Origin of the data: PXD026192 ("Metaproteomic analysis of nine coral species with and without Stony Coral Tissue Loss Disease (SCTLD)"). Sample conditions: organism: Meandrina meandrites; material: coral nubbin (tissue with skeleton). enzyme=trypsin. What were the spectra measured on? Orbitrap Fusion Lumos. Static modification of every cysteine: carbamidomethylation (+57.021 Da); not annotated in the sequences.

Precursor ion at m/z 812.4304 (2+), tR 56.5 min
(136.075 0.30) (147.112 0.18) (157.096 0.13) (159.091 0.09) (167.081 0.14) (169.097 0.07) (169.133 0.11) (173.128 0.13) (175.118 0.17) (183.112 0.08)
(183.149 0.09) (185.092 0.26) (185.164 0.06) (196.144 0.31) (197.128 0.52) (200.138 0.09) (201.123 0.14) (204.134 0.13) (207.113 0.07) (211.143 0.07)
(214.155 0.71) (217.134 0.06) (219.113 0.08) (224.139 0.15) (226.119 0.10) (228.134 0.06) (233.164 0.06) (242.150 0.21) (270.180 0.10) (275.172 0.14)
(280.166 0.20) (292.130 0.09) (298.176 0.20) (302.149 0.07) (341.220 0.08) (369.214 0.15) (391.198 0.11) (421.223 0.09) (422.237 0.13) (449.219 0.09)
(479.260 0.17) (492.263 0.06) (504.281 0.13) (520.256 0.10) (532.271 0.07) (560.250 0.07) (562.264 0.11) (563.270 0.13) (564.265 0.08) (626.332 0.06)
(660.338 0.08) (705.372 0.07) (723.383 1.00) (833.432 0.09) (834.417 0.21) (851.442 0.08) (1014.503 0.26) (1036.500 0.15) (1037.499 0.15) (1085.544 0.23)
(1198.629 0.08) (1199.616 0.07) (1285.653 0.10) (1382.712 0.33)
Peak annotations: y7 (723.38), a2 (214.16), y13 (1382.71), imm Y (136.08), y9 (1014.50), PS internal (185.09), y10 (1085.54), b2 (242.15), y8-NH3 (834.42), LPS internal (298.18), LPS-H2O internal (280.17), y1 (147.11), y5 (479.26), PSLA internal (369.21), b2-H2O (224.14), y3 (275.17), PS-H2O internal (167.08), SL internal (201.12), SL-CO internal (173.13), PS-CO internal (157.10), y4 (422.24), y2 (204.13), y12 (1285.65), QP internal (226.12), PFGFA internal (520.26), PFGF internal (449.22), YQ internal (292.13), LP-CO internal (183.15), y11 (1198.63), FA internal (219.11), PSLAYQ internal (660.34), y8 (851.44), SL-H2O internal (183.11), LP internal (211.14), PFG internal (302.15), y6 (626.33)
Interpretation: QLPSLAYQPFGFAGK (confidence 99%)
Modifications: none | Monoisotopic mass: 1622.8457 Da | Order taken from the database: Q1-L2